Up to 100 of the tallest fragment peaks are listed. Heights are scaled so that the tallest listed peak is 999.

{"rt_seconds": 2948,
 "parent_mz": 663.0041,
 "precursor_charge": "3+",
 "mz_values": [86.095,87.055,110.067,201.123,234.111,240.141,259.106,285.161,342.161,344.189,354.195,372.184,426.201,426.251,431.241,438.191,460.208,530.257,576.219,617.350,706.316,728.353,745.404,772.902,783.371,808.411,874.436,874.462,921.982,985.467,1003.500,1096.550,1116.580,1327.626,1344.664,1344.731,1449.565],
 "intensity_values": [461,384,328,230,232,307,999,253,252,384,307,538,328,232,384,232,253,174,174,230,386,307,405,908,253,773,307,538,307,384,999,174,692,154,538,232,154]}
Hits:
* SGNLASLNNLEEQSVHFK, probability 99%
Monoisotopic mass: 1985.9807 Da
Precursor mass error: +4.9 ppm
Share of listed intensity explained: 66%
Cleavages seen: 12 of 17
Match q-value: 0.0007
Neutral mass: 1985.990 Da
Marked peaks: 86.095 is Imm-L/I, 87.055 is Imm-N, 201.123 is int(SL), 259.106 is b3, 372.184 is b4, 426.201 is b5-NH3, 431.241 is y3, 530.257 is b6, 617.350 is y5, 745.404 is y6, 772.902 is y13++, 808.411 is y14++, 874.436 is y7, 921.982 is y16++, 985.467 is y8-H2O, 1003.500 is y8, 1096.550 is b11-NH3, 1116.580 is y9, 1327.626 is y11-NH3, 1344.664 is y11

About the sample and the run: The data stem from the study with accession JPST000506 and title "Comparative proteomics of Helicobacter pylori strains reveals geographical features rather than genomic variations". Conditions of this sample: organism: Helicobacter pylori. The proteins had been digested by trypsin.